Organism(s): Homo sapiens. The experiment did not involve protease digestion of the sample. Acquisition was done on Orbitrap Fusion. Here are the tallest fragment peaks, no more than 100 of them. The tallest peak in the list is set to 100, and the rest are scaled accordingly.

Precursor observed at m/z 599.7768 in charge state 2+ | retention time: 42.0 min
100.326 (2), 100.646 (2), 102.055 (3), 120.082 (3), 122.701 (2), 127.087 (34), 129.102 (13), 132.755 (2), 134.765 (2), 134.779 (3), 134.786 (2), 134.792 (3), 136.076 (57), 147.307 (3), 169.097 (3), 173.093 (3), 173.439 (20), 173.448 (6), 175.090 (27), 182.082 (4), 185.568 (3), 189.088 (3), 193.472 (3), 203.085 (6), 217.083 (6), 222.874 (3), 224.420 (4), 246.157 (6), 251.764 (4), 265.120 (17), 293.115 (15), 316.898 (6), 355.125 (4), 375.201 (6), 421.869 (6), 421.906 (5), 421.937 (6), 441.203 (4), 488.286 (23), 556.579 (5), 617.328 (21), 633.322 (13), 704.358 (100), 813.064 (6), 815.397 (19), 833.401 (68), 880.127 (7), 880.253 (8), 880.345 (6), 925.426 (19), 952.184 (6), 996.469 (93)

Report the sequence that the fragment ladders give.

Precursor neutral mass is 1197.539 Da (m/z 599.7768, charge state 2+).

We read the y series from the C-terminus, starting from water plus a proton (19.018):
y2 246.157: +227.139 = possibly A + R, or L/I + N, or Q + V (order not shown)
y3 375.201: +129.044 = E
y4 488.286: +113.085 = L/I
y5 617.328: +129.042 = E
y6 704.358: +87.030 = S
y7 833.401: +129.043 = E
y8 996.469: +163.068 = Y
Delta (MH+ - last y): 202.08 = possibly A + M, or C + V, or D + S, or T + T (order not shown)

Combined: <gap 202.08>YESELE<gap 227.139>. These steps give only the mass of each gap. Each L may be isoleucine.

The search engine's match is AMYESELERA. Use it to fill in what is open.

AM weighs 202.078, for the gap of 202.08.
RA weighs 227.138, for the gap of 227.139.
Calculated mass 1197.534 Da; observed 1197.539 Da.

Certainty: 99%
Peak annotations:
246.157,y2
375.201,y3
488.286,y4
617.328,y5
704.358,y6
833.401,y7
996.469,y8
203.085,b2
815.397,y7-H2O
175.090,a2
189.088,internal-ES-CO
217.083,internal-ES
265.120,internal-YE-CO
293.115,internal-YE
102.055,imm E
136.076,imm Y